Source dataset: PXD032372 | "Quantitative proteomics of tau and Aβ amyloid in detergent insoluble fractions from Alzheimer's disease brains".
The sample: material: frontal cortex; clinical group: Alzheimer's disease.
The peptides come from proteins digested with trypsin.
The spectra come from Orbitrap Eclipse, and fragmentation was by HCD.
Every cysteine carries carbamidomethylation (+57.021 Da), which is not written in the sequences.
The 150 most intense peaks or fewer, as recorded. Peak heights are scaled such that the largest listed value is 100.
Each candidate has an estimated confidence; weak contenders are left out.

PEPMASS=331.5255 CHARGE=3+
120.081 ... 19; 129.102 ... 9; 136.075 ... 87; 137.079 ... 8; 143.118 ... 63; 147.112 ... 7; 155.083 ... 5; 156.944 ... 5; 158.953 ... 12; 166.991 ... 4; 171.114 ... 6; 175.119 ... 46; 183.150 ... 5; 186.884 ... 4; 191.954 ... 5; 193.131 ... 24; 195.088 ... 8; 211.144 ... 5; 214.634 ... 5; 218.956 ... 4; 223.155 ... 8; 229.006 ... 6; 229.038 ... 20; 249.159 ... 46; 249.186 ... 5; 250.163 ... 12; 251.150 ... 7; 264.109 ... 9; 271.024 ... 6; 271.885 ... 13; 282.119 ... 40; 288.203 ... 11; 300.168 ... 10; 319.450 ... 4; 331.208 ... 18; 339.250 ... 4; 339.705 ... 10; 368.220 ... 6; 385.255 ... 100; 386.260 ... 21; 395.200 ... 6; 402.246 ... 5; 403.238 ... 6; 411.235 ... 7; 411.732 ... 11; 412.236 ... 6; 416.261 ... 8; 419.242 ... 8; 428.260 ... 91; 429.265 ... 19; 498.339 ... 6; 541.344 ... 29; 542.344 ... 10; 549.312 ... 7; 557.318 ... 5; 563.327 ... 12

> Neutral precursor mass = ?
991.555 Da, from (m/z − 1.00728) × 3.

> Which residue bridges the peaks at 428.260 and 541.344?
The peaks are 113.084 apart, matching leucine or isoleucine (L/I) with residue mass 113.084.

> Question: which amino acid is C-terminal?
Arginine, written R.

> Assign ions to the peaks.
a2+ (143.118) | b2+ (171.114) | y1+ (175.119) | y4++ (214.634) | int(SGH-H2O) (264.109) | int(SGH) (282.119) | y6++ (339.705) | y7++ (368.220) | int(LSGH) (395.200) | y4-NH3+ (411.235) | y8++ (411.732) | y8++ isotope (412.236) | y4+ (428.260) | y4+ isotope (429.265) | y5+ (541.344) | y5+ isotope (542.344)

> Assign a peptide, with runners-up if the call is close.
GLSGHLPGVR, secure, 99%

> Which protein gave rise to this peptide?
Zinc finger FYVE domain-containing protein 1 (ZFYVE1, Q9HBF4), residues 76 to 85.

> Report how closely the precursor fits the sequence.
Since the calculated m/z is 331.5260, the error works out to -1.7 ppm.

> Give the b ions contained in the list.
b2.